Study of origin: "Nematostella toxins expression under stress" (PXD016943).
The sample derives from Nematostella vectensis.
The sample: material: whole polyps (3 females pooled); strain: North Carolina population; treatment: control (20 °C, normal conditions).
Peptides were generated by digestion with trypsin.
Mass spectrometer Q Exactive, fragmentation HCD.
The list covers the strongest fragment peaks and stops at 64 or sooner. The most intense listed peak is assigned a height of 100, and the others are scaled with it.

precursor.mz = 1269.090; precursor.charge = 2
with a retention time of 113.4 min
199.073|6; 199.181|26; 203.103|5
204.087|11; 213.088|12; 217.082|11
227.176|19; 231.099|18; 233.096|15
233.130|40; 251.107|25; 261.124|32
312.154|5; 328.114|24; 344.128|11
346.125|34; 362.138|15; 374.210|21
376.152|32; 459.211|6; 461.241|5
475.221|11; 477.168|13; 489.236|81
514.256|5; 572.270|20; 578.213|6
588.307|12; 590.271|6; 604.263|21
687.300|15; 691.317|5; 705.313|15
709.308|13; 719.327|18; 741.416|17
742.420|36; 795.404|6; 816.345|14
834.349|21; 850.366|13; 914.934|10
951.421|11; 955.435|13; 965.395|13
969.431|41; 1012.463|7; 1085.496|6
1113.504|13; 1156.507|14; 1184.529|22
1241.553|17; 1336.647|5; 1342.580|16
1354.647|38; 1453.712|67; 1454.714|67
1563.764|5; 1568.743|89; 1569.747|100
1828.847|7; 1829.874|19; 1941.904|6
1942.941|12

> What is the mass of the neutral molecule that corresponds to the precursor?
Multiplying (m/z − 1.00728) by 2 gives a neutral mass of 2536.165 Da.

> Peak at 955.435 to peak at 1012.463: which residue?
Subtraction gives 57.028, which matches the residue mass of glycine (G) (57.021).

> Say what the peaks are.
199.181  a2+
227.176  b2+
233.096  y2-H2O+
251.107  y2+
312.154  internal VDP
328.114  internal DTE-H2O
346.125  internal DTE
362.138  y3-H2O+
374.210  internal PYL
376.152  internal DPY
459.211  internal LDTE
475.221  internal VDPY
477.168  internal DTEM
489.236  internal DPYL
578.213  y5-H2O+
709.308  y6+
719.327  internal PYLDTE
795.404  b8+
914.934  b18++
951.421  y8-H2O+
955.435  b9+
969.431  y8+
1012.463  b10+
1113.504  b11+
1184.529  b12+
1241.553  b13+
1336.647  b14-H2O+
1354.647  b14+
1453.712  b15+
1454.714  b15+ isotope
1568.743  b16+
1569.747  b16+ isotope
1828.847  b18+

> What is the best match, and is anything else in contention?
LIADGSTHC(+57.02)GTAGLVDPYLDTEMT - confident, 99%

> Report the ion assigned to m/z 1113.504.
m/z: 1113.504 | Ion: b11+ | Description: the first 11 residues (LIADGSTHCGT), charge 1+

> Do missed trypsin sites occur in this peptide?
No missed sites.

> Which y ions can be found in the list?
y2, y6 and y8.

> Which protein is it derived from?
Amidohydrolase 3 domain-containing protein (NEMVEDRAFT_v1g237634, A7T0L2), residues 43 to 66.